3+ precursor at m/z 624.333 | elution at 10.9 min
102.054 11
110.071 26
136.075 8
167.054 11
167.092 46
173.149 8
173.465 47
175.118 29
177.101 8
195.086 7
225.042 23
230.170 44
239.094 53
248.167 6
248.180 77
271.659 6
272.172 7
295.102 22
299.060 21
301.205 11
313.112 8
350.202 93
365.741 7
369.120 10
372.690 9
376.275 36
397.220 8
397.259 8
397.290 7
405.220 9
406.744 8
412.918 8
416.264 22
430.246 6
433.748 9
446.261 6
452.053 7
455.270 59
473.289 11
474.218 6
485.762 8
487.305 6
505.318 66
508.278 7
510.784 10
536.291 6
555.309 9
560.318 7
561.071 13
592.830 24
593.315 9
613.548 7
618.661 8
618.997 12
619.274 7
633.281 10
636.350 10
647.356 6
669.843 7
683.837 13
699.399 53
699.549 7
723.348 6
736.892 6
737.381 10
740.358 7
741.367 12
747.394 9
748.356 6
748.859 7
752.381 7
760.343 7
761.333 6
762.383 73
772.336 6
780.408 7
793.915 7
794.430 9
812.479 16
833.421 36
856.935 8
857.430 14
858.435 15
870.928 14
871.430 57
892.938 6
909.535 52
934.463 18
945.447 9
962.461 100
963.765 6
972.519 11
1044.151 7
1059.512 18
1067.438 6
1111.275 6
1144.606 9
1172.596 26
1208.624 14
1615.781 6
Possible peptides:
  (+229.16)-AATSSDAEPLH(+57.02)EK(+229.16) (good, 90%)
Matched intensity: 49% | Bond coverage: 11 of 12 | Species: Chaetomium thermophilum
Interpreted peaks: E immonium = 102.05, H immonium = 110.07, tag ion = 230.17, b1+ = 301.21, y3++ = 350.20, y1+ = 376.28, y4++ = 406.74, y5-H2O++ = 446.26, y5++ = 455.27, b3+ = 473.29, y2-H2O+ = 487.31, y2+ = 505.32, y6-H2O++ = 510.78, y7++ = 555.31, b4+ = 560.32, p-NH3+++ = 618.66, p-NH3+++ isotope = 619.00, b5+ = 647.36, b11++ = 683.84, y3+ = 699.40, y11-H2O++ = 741.37, b12++ = 748.36, b12++ isotope = 748.86, b6+ = 762.38, y4+ = 812.48, b7+ = 833.42, y5+ = 909.54, a8+ = 934.46, b8+ = 962.46, b9+ = 1059.51, a10+ = 1144.61, b10+ = 1172.60

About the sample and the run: Species sampled: Thermochaetoides thermophila. Experimental condition: strain: CGMCC 3.17990; material: mycelium; medium: CCM medium; time: 3 days growth; temperature: 30, 50 and 55 °C mixed in one TMT set; fraction: 2. enzyme=trypsin. For these measurements the instrument was Q Exactive Plus and fragmentation was done by HCD.